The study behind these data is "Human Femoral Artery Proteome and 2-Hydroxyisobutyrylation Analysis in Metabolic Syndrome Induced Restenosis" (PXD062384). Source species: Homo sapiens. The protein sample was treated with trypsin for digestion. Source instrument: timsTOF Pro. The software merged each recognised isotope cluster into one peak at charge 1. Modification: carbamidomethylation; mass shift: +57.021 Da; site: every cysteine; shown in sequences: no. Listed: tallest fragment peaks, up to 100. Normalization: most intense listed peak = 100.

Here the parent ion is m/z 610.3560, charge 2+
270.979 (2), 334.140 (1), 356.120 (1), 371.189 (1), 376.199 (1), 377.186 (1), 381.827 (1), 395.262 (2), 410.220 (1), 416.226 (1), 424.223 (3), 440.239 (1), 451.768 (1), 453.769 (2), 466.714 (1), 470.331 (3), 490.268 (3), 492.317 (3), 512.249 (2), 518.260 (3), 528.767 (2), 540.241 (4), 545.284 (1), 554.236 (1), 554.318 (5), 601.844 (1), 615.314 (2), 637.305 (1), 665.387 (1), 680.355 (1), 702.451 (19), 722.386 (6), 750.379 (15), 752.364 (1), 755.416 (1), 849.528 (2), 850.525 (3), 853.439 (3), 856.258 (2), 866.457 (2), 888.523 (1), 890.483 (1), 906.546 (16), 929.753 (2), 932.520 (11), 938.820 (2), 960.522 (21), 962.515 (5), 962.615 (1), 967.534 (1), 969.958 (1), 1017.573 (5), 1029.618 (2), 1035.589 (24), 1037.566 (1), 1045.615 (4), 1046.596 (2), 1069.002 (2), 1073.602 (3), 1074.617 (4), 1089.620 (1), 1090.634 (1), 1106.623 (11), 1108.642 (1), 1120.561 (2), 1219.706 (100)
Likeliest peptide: unassigned